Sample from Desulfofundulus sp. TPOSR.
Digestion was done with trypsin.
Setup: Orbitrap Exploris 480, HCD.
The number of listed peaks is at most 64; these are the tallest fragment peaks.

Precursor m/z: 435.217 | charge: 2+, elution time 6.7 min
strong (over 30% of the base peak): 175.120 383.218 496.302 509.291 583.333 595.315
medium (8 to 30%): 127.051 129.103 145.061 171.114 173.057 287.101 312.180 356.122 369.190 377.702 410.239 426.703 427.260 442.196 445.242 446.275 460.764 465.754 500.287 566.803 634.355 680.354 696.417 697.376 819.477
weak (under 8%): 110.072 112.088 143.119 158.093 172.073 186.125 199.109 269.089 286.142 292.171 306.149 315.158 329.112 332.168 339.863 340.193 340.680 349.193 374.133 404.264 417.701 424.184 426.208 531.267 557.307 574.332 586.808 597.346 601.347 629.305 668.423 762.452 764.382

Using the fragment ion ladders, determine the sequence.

For precursor m/z 435.217 and charge 2+: neutral mass 868.419 Da.

y ladder (C-terminus first), start = water + proton (19.018):
y1 175.120: +156.102 = R
y2 312.180: +137.060 = H
y3 383.218: +71.038 = A
y4 496.302: +113.084 = L/I
y5 583.333: +87.031 = S
y6 697.376: +114.043 = N
Gap between the last y ion and the whole peptide (MH+): 172.05 = a gap that could be D + G

b ladder (N-terminus first), start = proton (1.007):
b2 173.057: +172.050 = a gap that could be D + G
b3 287.101: +114.044 = N
b4 374.133: +87.032 = S

Partial sequence: (172.050 Da)NSLAHR. Leu and Ile weigh the same, so both are written L.

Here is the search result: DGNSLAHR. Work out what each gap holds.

172.050 = DG (calculated 172.048)
The whole peptide comes to 868.415 Da, against 868.419 measured.

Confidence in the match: very high
Peak annotations:
175.120	y1
312.180	y2
383.218	y3
496.302	y4
583.333	y5
292.171	y5^2
697.376	y6
349.193	y6^2
377.702	y7^2
173.057	b2
287.101	b3
374.133	b4
158.093	y1-NH3
680.354	y6-NH3
340.680	y6-NH3^2
369.190	y7-NH3^2
269.089	b3-H2O
356.122	b4-H2O
145.061	a2
426.208	prec-H2O^2
426.703	prec-NH3^2
172.073	internal-GN
110.072	immonium H
112.088	immonium R-NH3